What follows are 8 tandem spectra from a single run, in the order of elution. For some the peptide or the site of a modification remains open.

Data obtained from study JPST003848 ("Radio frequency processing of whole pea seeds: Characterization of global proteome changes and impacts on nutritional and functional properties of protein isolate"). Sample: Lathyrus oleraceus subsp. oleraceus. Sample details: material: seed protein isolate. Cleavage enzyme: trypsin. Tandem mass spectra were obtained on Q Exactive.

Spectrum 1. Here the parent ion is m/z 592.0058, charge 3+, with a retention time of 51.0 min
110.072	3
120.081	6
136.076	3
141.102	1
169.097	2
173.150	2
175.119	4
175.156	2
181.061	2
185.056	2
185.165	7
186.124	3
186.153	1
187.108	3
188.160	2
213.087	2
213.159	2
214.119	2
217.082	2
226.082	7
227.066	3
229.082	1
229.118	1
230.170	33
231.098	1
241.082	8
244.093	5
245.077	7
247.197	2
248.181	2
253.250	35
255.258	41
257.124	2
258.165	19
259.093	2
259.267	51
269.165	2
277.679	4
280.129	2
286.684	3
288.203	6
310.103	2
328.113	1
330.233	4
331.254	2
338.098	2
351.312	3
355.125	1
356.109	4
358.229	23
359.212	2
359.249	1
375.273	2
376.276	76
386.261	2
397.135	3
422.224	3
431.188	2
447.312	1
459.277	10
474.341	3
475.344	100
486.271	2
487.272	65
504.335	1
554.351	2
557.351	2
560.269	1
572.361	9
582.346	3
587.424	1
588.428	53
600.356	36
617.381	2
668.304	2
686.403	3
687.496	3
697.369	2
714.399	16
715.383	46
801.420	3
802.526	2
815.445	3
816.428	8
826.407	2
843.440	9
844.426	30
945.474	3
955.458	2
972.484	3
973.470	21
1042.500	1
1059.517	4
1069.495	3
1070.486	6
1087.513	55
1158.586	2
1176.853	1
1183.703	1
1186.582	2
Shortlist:
1) (tmt)-QEINEEN(deam)VIVK(tmt), strong
2) (tmt)-QEIN(deam)EENVIVK(tmt), very weak
Chemical formula: C72[13C]8H134N16[15N]2O26
Mass error: +1.7 ppm
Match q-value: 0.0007
Measured neutral mass: 1772.996 Da
Fragment annotation, assuming the first: {"376.276": "y(1)", "475.344": "y(2)", "588.428": "y(3)", "687.496": "y(4)", "802.526": "y(5)", "358.229": "b(1)", "487.272": "b(2)", "600.356": "b(3)", "714.399": "b(4)", "843.440": "b(5)", "972.484": "b(6)", "1087.513": "b(7)", "1186.582": "b(8)", "359.249": "y(1)-NH3", "582.346": "b(3)-H2O", "697.369": "b(4)-NH3", "826.407": "b(5)-NH3", "955.458": "b(6)-NH3", "1069.495": "b(7)-H2O", "1070.486": "b(7)-NH3", "330.233": "a(1)", "459.277": "a(2)", "572.361": "a(3)", "686.403": "a(4)", "815.445": "a(5)", "1059.517": "a(7)", "1158.586": "a(8)", "185.165": "int. VI-CO", "213.159": "int. VI", "217.082": "int. EN(deam)-CO", "226.082": "int. NE-H2O", "227.066": "int. EN(deam)-H2O", "231.098": "int. EE-CO", "241.082": "int. EE-H2O", "244.093": "int. NE", "245.077": "int. EN(deam)", "259.093": "int. EE", "230.170": "tag ion"}

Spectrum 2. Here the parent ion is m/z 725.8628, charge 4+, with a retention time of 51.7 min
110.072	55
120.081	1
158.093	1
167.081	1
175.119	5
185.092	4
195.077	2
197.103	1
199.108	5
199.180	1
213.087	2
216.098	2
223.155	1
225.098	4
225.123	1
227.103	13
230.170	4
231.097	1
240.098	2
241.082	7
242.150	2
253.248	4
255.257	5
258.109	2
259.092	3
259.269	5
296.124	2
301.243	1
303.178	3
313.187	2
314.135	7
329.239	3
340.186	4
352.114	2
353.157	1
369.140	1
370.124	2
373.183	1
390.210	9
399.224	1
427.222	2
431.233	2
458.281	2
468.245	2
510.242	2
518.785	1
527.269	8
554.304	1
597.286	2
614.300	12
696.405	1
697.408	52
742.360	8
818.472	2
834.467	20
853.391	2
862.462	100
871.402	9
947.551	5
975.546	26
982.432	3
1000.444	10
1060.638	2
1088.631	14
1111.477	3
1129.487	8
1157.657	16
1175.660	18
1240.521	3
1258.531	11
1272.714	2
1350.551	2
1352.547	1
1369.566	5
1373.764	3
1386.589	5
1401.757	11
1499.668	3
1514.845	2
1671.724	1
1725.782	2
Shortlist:
1) (tmt)-VED(-h2o)GLHIISPELQEEEEQSHSQR, strong
Chemical formula: C120[13C]4H195N34[15N]O45
Mass error: +2.4 ppm
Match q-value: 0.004
Measured neutral mass: 2899.422 Da
Fragment annotation: {"175.119": "y(1)", "303.178": "y(2)", "390.210": "y(3)", "527.269": "y(4)", "614.300": "y(5)", "742.360": "y(6)", "871.402": "y(7)", "1000.444": "y(8)", "1129.487": "y(9)", "1258.531": "y(10)", "1386.589": "y(11)", "1499.668": "y(12)", "1725.782": "y(14)", "329.239": "b(1)", "458.281": "b(2)", "862.462": "b(6)", "975.546": "b(7)", "1088.631": "b(8)", "1175.660": "b(9)", "1272.714": "b(10)", "1401.757": "b(11)", "1514.845": "b(12)", "158.093": "y(1)-NH3", "373.183": "y(3)-NH3", "510.242": "y(4)-NH3", "853.391": "y(7)-H2O", "982.432": "y(8)-H2O", "1111.477": "y(9)-H2O", "1240.521": "y(10)-H2O", "1369.566": "y(11)-NH3", "1157.657": "b(9)-H2O", "301.243": "a(1)", "834.467": "a(6)", "947.551": "a(7)", "1060.638": "a(8)", "1373.764": "a(11)", "167.081": "int. SP-H2O", "185.092": "int. SP", "197.103": "int. SH-CO", "199.108": "int. PE-CO", "216.098": "int. QS", "225.098": "int. SH", "227.103": "int. PE", "231.097": "int. EE-CO", "240.098": "int. QE-H2O", "241.082": "int. EE-H2O", "242.150": "int. LQ", "258.109": "int. QE", "259.092": "int. EE", "296.124": "int. SPE-H2O", "314.135": "int. SPE", "340.186": "int. PEL", "353.157": "int. QSH", "427.222": "int. ISPE", "468.245": "int. PELQ", "597.286": "int. PELQE", "110.072": "imm. H", "230.170": "tag ion"}

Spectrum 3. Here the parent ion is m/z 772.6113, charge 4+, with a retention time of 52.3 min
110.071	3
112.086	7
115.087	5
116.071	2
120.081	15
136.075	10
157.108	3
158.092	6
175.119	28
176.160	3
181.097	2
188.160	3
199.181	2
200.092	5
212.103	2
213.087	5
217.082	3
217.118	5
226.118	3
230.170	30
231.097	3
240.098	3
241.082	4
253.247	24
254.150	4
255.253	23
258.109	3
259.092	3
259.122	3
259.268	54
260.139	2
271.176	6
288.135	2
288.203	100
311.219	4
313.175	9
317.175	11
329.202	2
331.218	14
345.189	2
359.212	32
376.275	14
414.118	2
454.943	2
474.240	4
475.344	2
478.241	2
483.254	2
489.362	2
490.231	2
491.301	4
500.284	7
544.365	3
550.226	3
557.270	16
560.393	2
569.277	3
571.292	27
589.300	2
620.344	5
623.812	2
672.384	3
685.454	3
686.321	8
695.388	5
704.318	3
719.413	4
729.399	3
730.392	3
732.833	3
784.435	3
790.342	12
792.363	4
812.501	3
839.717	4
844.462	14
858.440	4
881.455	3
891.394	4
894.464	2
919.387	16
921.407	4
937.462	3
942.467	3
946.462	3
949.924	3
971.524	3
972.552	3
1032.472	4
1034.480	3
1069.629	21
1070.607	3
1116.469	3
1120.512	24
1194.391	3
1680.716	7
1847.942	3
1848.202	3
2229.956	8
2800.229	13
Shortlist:
1) (tmt)-EPDN(deam)RYDSEAGFTETWDSTRPDLR, strong
Chemical formula: C129[13C]4H196N35[15N]O49
Mass error: +3.4 ppm
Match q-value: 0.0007
Measured neutral mass: 3086.416 Da
Fragment annotation: {"175.119": "y(1)", "288.203": "y(2)", "500.284": "y(4)", "844.462": "y(7)", "623.812": "y(10)++", "839.717": "y(21)+++", "359.212": "b(1)", "571.292": "b(3)", "686.321": "b(4)", "1120.512": "b(7)", "704.318": "b(10)++", "732.833": "b(11)++", "921.407": "b(14)++", "2800.229": "b(22)", "157.108": "y(1)-H2O", "158.092": "y(1)-NH3", "271.176": "y(2)-NH3", "483.254": "y(4)-NH3", "942.467": "y(8)-NH3", "331.218": "a(1)", "213.087": "int. PD", "217.082": "int. SE", "231.097": "int. TE", "240.098": "int. EAG-H2O", "258.109": "int. EAG", "260.139": "int. TW-CO", "288.135": "int. TW", "345.189": "int. STR", "550.226": "int. DN(deam)RY", "112.086": "imm. R-NH3", "120.081": "imm. F", "136.075": "imm. Y", "230.170": "tag ion"}

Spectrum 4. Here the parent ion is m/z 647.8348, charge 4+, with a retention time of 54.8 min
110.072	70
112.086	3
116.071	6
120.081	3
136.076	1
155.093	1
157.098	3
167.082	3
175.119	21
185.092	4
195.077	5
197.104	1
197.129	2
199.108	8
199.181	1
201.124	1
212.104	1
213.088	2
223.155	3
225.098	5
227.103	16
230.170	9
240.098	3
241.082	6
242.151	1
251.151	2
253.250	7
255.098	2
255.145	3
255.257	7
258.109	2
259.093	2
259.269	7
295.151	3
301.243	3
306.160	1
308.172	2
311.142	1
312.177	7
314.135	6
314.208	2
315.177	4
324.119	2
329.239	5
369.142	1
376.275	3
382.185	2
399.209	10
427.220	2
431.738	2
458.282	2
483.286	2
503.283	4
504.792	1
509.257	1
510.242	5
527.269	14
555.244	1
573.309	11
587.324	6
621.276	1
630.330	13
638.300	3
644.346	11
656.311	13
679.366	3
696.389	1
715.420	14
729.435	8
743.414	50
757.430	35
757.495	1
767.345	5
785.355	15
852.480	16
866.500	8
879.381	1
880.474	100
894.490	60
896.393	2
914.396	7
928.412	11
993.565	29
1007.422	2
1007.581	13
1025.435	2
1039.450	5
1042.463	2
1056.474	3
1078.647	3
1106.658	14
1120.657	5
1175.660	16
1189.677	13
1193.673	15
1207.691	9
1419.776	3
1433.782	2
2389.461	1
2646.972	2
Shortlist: no confident match
Measured neutral mass: 2587.310 Da

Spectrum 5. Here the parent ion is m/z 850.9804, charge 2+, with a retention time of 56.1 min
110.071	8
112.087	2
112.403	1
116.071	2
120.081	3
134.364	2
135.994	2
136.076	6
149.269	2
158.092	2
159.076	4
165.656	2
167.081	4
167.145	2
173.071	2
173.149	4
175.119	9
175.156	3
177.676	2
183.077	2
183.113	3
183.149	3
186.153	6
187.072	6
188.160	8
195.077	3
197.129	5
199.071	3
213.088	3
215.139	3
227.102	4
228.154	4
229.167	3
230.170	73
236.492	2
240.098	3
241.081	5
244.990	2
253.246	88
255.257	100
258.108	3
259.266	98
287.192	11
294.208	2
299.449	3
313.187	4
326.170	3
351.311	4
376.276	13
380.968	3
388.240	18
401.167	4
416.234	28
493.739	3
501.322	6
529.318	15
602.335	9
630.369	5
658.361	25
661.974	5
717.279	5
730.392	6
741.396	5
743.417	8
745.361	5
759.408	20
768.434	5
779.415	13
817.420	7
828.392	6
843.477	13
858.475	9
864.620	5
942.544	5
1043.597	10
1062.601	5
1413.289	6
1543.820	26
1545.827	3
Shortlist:
1) (tmt)-GELETVLD(-h2o)EQK(tmt), moderate
2) (tmt)-GELETVLDE(-h2o)QK(tmt), very weak
Measured neutral mass: 1699.946 Da
Fragment annotation, assuming the first: {"376.276": "y(1)", "730.392": "y(4)", "843.477": "y(5)", "942.544": "y(6)", "1043.597": "y(7)", "287.192": "b(1)", "416.234": "b(2)", "529.318": "b(3)", "658.361": "b(4)", "759.408": "b(5)", "858.475": "b(6)", "741.396": "b(5)-H2O", "388.240": "a(2)", "501.322": "a(3)", "630.369": "a(4)", "230.170": "tag ion"}

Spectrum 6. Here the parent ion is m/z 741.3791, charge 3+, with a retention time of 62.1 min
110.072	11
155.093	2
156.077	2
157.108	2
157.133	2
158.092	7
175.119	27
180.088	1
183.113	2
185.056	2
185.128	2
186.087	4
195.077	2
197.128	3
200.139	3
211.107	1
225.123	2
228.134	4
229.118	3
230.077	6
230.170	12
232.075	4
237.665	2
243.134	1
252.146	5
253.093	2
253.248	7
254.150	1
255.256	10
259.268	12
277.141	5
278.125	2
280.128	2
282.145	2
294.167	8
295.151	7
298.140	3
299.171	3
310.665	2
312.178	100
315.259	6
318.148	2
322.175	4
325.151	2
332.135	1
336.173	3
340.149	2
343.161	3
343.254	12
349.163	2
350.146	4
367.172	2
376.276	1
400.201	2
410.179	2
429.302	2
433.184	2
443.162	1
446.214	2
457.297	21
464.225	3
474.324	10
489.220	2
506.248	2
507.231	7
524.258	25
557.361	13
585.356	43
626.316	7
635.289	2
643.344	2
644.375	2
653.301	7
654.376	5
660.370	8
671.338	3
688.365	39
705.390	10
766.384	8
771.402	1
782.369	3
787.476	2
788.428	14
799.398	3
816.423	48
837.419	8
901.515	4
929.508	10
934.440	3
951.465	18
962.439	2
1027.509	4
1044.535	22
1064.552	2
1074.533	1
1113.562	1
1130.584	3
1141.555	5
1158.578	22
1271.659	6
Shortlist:
1) [+229.1629]-LNQCQLDNINALEPDHR, strong
Measured neutral mass: 2221.115 Da
Fragment annotation: {"175.119": "y(1)", "312.178": "y(2)", "524.258": "y(4)", "653.301": "y(5)", "766.384": "y(6)", "837.419": "y(7)", "951.465": "y(8)", "1064.552": "y(9)", "343.254": "b(1)", "457.297": "b(2)", "585.356": "b(3)", "688.365": "b(4)", "816.423": "b(5)", "929.508": "b(6)", "1044.535": "b(7)", "1158.578": "b(8)", "1271.659": "b(9)", "157.108": "y(1)-H2O", "158.092": "y(1)-NH3", "294.167": "y(2)-H2O", "295.151": "y(2)-NH3", "410.179": "y(3)-NH3", "506.248": "y(4)-H2O", "507.231": "y(4)-NH3", "635.289": "y(5)-H2O", "318.148": "y(5)-H2O++", "934.440": "y(8)-NH3", "671.338": "b(4)-NH3", "799.398": "b(5)-NH3", "1027.509": "b(7)-NH3", "1141.555": "b(8)-NH3", "315.259": "a(1)", "429.302": "a(2)", "557.361": "a(3)", "660.370": "a(4)", "788.428": "a(5)", "901.515": "a(6)", "1130.584": "a(8)", "157.133": "int. AL-CO", "185.128": "int. AL", "186.087": "int. NA", "200.139": "int. NI-CO", "225.123": "int. LE-H2O", "228.134": "int. NI", "229.118": "int. LD", "230.077": "int. DN", "232.075": "int. QC", "243.134": "int. LE", "253.093": "int. DH", "299.171": "int. INA", "343.161": "int. LDN", "350.146": "int. PDH", "110.072": "imm. H", "230.170": "tag ion"}

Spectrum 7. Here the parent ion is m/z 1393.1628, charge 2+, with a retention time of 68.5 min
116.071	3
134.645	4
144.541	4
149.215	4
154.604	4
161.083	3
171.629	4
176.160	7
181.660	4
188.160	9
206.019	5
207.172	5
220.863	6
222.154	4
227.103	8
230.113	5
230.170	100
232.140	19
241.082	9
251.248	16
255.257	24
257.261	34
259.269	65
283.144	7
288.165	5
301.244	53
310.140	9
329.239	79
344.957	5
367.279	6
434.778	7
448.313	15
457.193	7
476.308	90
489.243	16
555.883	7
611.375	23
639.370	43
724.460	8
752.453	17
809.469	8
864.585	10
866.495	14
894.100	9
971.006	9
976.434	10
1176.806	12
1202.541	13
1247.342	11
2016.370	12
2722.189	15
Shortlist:
1) (tmt)-VFYLGGNPETEFPETQEEQQ(deam)GR, weak
2) (tmt)-VFYLGGNPETEFPETQEEQ(deam)QGR, very weak
Measured neutral mass: 2784.311 Da
Fragment annotation, assuming the first: {"232.140": "y(2)", "489.243": "y(4)", "976.434": "y(8)", "329.239": "b(1)", "476.308": "b(2)", "639.370": "b(3)", "752.453": "b(4)", "809.469": "b(5)", "866.495": "b(6)", "301.244": "a(1)", "448.313": "a(2)", "611.375": "a(3)", "724.460": "a(4)", "227.103": "int. PE", "230.113": "int. TQ", "457.193": "int. PETE", "230.170": "tag ion"}

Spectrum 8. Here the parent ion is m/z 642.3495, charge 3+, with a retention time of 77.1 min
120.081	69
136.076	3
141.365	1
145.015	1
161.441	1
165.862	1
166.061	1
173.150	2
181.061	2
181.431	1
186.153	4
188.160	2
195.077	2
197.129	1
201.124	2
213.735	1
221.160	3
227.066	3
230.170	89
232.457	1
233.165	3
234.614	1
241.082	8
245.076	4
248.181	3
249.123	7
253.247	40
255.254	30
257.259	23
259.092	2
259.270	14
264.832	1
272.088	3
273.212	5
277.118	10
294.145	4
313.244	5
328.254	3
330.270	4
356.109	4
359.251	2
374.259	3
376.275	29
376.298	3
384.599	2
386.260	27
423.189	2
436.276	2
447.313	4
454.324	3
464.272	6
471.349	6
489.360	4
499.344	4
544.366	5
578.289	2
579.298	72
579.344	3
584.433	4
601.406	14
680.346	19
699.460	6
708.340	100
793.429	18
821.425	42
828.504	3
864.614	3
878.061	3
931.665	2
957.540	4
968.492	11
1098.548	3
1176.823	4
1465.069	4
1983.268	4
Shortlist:
1) (tmt)-AYDELFEED(-h2o)LLK(tmt), moderate
Measured neutral mass: 1924.027 Da
Fragment annotation: {"376.275": "y(1)", "489.360": "y(2)", "699.460": "y(4)", "828.504": "y(5)", "957.540": "y(6)", "464.272": "b(2)", "579.298": "b(3)", "708.340": "b(4)", "821.425": "b(5)", "968.492": "b(6)", "359.251": "y(1)-NH3", "471.349": "y(2)-H2O", "584.433": "y(3)-H2O", "273.212": "a(1)", "436.276": "a(2)", "680.346": "a(4)", "793.429": "a(5)", "227.066": "int. ED(-h2o)", "241.082": "int. EE-H2O", "245.076": "int. DE", "249.123": "int. FE-CO", "259.092": "int. EE", "277.118": "int. FE", "356.109": "int. EED(-h2o)", "120.081": "imm. F", "136.076": "imm. Y", "230.170": "tag ion"}